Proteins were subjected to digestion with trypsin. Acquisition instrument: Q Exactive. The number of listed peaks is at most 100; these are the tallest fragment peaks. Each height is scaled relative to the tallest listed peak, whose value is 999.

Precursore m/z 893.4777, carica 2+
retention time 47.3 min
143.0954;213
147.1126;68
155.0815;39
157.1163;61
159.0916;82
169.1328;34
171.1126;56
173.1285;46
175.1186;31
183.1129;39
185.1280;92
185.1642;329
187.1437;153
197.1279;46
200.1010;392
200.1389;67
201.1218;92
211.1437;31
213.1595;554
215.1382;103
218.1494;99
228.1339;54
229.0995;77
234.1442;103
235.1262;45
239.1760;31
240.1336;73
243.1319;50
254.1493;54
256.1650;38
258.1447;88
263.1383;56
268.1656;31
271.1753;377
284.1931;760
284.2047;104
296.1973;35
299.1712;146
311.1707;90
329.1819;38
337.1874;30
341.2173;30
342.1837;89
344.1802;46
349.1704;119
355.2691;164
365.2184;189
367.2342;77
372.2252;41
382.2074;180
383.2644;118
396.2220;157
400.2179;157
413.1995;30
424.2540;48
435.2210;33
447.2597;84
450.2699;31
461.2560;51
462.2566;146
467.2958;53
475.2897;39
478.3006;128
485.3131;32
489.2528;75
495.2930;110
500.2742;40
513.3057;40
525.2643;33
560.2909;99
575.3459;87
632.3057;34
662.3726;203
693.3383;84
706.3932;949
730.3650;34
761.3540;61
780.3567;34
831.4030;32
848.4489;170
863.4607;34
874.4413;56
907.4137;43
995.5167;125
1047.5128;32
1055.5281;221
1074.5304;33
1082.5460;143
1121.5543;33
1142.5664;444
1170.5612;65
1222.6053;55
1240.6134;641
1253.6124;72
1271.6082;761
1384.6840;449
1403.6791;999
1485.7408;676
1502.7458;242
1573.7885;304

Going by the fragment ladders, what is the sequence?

The precursor m/z of 893.4777 at charge 2+ translates to a neutral mass of 1784.941 Da.

The y-ion series, read from the C-terminus, with a start of 19.018 (water plus a proton):
y1 147.1126: +128.0948 = K
y2 234.1442: +87.0316 = S
y3 349.1704: +115.0262 = D
y4 462.2566: +113.0862 = L/I
y6 662.3726: +200.1160 = tentatively L/I + S, or T + V, order unknown
y7 848.4489: +186.0763 = W
y8 995.5167: +147.0678 = F
y9 1082.5460: +87.0293 = S
y11 1240.6134: +158.0674 = tentatively A + S, or G + T, order unknown
y12 1403.6791: +163.0657 = Y
y13 1502.7458: +99.0667 = V
y14 1573.7885: +71.0427 = A
Step from the last y ion to MH+: 212.16 = tentatively L/I + V, order unknown

For the b series, read from the N-terminus and start from a proton (1.007):
b2 213.1595: +212.1522 = tentatively L/I + V, order unknown
b3 284.1931: +71.0336 = A
b4 383.2644: +99.0713 = V

Result: <gap 212.1522>AVY<gap 158.0674>SFW<gap 200.1160>LDSK, incomplete where a mass is shown. L is written for L/I.

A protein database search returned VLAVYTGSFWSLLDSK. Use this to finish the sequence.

VL accounts for the 212.1522 gap (calc. 212.152).
TG accounts for the 158.0674 gap (calc. 158.069).
SL accounts for the 200.1160 gap (calc. 200.116).
Peptide mass: 1784.935 Da (calculated).

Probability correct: 99%
Ion assignments: 147.1126 = y1, 234.1442 = y2, 349.1704 = y3, 462.2566 = y4, 662.3726 = y6, 848.4489 = y7, 995.5167 = y8, 1082.5460 = y9, 1240.6134 = y11, 1403.6791 = y12, 1502.7458 = y13, 1573.7885 = y14, 213.1595 = b2, 284.1931 = b3, 383.2644 = b4, 489.2528 = y8-H2O++, 1121.5543 = y10-H2O, 1222.6053 = y11-H2O, 693.3383 = y12-H2O++, 185.1642 = a2, 355.2691 = a4, 171.1126 = internal-AV, 173.1285 = internal-SL-CO, 183.1129 = internal-SL-H2O, 185.1280 = internal-LA, 201.1218 = internal-SL, 263.1383 = internal-VY, 435.2210 = internal-AVYT, 447.2597 = internal-LAVY, 159.0916 = imm(W)